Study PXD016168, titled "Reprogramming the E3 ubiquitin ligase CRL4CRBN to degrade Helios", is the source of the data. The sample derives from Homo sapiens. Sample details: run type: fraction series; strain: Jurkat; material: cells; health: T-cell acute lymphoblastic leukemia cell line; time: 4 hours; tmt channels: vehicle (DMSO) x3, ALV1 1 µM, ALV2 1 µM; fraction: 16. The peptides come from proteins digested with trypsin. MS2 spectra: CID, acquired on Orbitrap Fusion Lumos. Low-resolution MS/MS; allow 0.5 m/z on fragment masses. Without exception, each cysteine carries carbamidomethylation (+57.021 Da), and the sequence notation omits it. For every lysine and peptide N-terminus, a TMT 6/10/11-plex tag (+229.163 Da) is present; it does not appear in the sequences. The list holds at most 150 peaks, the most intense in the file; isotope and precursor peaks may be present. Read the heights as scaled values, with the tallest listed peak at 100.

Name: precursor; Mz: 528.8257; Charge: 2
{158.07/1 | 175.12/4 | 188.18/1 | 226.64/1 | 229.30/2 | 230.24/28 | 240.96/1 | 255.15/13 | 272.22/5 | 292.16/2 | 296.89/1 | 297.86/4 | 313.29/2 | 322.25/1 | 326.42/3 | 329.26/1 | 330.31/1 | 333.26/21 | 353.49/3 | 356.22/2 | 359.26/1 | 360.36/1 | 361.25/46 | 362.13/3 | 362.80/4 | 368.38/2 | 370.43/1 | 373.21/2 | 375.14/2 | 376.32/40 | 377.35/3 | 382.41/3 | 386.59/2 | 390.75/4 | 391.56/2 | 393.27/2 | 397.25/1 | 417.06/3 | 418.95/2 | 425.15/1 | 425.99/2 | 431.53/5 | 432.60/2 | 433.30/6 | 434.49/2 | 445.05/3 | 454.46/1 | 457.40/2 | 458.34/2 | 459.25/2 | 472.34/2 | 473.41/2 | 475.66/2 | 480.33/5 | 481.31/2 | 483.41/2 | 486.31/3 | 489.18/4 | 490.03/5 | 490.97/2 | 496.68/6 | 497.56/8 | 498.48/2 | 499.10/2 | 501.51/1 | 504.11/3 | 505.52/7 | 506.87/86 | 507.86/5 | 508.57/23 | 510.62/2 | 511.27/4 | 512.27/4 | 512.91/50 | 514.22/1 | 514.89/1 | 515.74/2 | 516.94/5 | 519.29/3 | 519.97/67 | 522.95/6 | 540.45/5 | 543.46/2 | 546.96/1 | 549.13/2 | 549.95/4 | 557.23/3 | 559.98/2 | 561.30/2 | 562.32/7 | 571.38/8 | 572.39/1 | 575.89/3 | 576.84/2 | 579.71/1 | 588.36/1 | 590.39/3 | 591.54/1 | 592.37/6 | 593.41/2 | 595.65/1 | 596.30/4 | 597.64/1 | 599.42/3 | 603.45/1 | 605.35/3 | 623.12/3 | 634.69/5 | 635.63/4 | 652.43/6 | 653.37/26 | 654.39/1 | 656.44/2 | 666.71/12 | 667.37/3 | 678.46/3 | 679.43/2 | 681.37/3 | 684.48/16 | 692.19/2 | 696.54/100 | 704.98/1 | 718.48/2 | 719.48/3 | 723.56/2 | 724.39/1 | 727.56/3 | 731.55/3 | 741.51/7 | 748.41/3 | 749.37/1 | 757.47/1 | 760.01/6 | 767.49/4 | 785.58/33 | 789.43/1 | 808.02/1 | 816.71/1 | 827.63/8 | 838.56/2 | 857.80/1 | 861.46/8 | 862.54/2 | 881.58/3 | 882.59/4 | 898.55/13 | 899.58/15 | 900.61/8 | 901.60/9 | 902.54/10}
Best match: MPLLTPR
Match probability: 0.98
PTMs: only the fixed ones; Chemical formula: C45[13C]4H86N11[15N]O11S; Precursor error: +0.4 ppm; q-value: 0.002; Protein match: Kelch-like protein 12 (KLHL12, Q53G59); Residues: 224-230; Measured neutral mass: 1055.637 Da; Order taken from the database: none
Assigned peaks:
- 175.12: y1
- 255.15: y2-NH3
- 272.22: y2
- 333.26: a1
- 361.25: b1
- 362.13: b1 M+1
- 486.31: y4
- 519.97: parent-H2O^2+
- 571.38: b3
- 572.39: b3 M+1
- 599.42: y5
- 678.46: y6-H2O
- 684.48: b4
- 696.54: y6
- 767.49: b5-H2O
- 785.58: b5
- 882.59: b6